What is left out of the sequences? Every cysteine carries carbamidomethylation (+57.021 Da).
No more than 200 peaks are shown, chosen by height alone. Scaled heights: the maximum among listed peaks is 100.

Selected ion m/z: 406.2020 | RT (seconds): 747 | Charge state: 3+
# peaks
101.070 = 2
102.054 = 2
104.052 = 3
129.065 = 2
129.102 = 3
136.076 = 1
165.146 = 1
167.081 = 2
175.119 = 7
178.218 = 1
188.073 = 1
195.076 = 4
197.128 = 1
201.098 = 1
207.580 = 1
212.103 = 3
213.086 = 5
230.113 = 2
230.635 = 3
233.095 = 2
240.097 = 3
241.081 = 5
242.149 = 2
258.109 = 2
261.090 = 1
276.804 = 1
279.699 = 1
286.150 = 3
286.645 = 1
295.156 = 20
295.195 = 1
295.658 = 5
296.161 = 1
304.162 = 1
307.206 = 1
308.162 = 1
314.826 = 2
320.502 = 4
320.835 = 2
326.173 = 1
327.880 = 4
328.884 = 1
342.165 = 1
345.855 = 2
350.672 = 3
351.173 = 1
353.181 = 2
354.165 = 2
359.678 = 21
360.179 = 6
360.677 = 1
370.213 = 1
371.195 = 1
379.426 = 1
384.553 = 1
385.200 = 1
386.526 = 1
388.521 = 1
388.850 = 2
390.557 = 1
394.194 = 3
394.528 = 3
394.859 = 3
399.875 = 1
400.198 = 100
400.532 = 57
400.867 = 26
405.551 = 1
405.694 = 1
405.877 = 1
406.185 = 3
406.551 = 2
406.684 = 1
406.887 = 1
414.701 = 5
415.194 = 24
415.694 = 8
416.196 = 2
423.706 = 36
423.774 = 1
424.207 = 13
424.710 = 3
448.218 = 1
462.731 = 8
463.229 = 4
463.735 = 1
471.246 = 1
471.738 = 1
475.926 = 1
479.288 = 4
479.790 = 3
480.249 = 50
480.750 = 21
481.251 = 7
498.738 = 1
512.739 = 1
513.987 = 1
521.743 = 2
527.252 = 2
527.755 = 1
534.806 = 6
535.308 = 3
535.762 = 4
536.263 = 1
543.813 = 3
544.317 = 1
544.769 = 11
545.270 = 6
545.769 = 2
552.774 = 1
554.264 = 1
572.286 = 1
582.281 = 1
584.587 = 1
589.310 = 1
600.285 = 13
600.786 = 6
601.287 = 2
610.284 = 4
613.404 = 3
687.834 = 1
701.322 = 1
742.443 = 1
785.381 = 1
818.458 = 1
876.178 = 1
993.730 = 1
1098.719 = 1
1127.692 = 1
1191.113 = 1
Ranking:
1) QELQEERER [99%]
Mods: none
Molecular formula: C48H81N17O20
Share of listed intensity explained: 76%
Observed mass: 1215.584 Da
Residues the ladder does not order: none
Assigned peaks:
400.198  parent-H2O^3+
400.532  parent-H2O^3+ isotope
480.249  y7^2+
423.706  y6^2+
400.867  parent-H2O^3+ 2nd isotope
415.194  y6-NH3^2+
480.750  y7^2+ isotope
359.678  y5^2+
295.156  y4^2+
424.207  y6^2+ isotope
544.769  y8^2+
415.694  y6-NH3^2+ isotope
175.119  y1
481.251  y7^2+ 2nd isotope
545.270  y8^2+ isotope
360.179  y5^2+ isotope
414.701  y6-H2O^2+
295.658  y4^2+ isotope
241.081  b2-NH3
320.502  y7^3+
535.762  y8-H2O^2+
610.284  b5-H2O
350.672  y5-H2O^2+
424.710  y6^2+ 2nd isotope
286.150  y2-H2O
230.635  y3^2+
240.097  b2-H2O
353.181  b3-H2O
101.070  a1
242.149  int. LQ
354.165  b3-NH3
320.835  y7^3+ isotope
258.109  b2
230.113  a2
521.743  b8^2+
545.769  y8^2+ 2nd isotope
102.054  E immonium
416.196  y6-NH3^2+ 2nd isotope
701.322  y5-NH3
448.218  b7-H2O^2+
512.739  b8-H2O^2+
371.195  b3
471.246  y7-H2O^2+
351.173  y5-H2O^2+ isotope
360.677  y5^2+ 2nd isotope
536.263  y8-H2O^2+ isotope
304.162  y2
296.161  y4^2+ 2nd isotope
589.310  y4
471.738  y7-NH3^2+
286.645  y4-NH3^2+

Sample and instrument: The fragmentation method was HCD. The peptides are synthetic standards.